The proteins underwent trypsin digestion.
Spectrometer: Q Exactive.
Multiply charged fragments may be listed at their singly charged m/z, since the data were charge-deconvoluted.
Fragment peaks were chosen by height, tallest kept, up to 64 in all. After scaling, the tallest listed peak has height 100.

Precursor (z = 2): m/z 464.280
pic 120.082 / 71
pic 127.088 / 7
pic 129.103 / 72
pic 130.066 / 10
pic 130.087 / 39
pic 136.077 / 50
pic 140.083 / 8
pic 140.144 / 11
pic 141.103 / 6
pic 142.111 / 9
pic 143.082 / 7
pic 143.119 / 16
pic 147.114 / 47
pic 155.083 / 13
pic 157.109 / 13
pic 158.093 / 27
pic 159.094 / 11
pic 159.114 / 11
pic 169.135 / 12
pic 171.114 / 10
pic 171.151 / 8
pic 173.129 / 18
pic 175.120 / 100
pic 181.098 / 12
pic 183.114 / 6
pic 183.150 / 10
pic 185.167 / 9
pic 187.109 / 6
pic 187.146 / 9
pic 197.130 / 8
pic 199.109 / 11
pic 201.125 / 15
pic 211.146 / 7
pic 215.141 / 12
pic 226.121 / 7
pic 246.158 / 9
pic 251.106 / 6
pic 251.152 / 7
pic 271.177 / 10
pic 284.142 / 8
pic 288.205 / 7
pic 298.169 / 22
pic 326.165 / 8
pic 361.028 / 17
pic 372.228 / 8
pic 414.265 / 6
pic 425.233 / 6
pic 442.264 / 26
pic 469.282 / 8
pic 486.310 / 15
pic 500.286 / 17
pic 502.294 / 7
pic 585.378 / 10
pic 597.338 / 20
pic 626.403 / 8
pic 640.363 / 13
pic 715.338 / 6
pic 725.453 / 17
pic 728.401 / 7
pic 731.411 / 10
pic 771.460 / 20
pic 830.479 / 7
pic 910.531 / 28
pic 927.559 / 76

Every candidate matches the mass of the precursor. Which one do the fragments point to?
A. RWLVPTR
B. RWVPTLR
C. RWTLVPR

It's B: RWVPTLR. Matched ions (b and y): 3 for A, 7 for B and 3 for C.

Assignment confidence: almost certain
Marked peaks: [(157.109, "y1-18"), (158.093, "y1-17"), (159.094, "Imm-W"), (175.120, "y1"), (271.177, "y2-17"), (288.205, "y2"), (326.165, "b2-17"), (372.228, "y3-17"), (414.265, "a3"), (425.233, "b3-17"), (442.264, "b3"), (469.282, "y4-17"), (486.310, "y4"), (585.378, "y5"), (640.363, "b5"), (771.460, "y6"), (927.559, "precursor")]